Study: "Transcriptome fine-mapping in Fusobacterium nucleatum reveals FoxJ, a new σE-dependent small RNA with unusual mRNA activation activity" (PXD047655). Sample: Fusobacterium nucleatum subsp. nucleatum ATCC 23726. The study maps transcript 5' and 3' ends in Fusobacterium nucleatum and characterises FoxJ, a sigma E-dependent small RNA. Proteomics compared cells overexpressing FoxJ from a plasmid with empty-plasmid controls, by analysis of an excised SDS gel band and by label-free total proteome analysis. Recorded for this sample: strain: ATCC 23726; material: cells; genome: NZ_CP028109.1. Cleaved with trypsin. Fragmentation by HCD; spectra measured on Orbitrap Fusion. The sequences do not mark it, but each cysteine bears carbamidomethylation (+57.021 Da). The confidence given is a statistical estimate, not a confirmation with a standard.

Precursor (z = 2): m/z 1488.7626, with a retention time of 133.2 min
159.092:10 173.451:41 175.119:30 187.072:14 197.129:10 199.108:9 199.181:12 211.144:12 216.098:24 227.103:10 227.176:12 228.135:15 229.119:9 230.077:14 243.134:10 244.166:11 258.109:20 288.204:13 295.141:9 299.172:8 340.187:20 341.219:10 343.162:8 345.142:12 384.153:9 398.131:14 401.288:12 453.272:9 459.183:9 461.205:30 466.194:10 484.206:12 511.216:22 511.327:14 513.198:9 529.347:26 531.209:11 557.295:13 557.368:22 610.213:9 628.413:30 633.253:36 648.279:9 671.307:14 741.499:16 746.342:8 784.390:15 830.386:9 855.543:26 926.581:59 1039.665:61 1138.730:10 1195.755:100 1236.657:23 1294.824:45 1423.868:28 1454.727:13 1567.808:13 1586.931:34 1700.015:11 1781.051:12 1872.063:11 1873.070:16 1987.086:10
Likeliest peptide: DASQENPTFDGDIYEVGVIANIVQIIR [fairly confident, 90%]
Mods: none
Theoretical neutral mass: 2975.4876 Da
Bond coverage: 19 of 26
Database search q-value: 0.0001
Protein's organism: Fusobacterium nucleatum
Neutral mass: 2975.511 Da
Assignments: 1195.755 [y11] | 1039.665 [y9] | 926.581 [y8] | 1294.824 [y12] | 633.253 [int PTFDGD] | 1586.931 [y14] | 461.205 [int PTFD] | 175.119 [y1] | 628.413 [y5] | 1423.868 [y13] | 855.543 [y7] | 529.347 [y4] | 216.098 [int SQ] | 258.109 [int QE] | 741.499 [y6] | 1873.070 [y17 iso1] | 228.135 [int NI] | 187.072 [b2] | 288.204 [y2] | 227.176 [int II] | 401.288 [y3] | 345.142 [int SQE] | 199.181 [int II-28] | 531.209 [b5] | 1700.015 [y15] | 1872.063 [y17] | 341.219 [int IVQ] | 1987.086 [y18] | 1138.730 [y10] | 513.198 [b5-18] | 199.108 [int PT] | 229.119 [int DI] | 459.183 [int SQEN] | 384.153 [b4-18] | 299.172 [int IAN]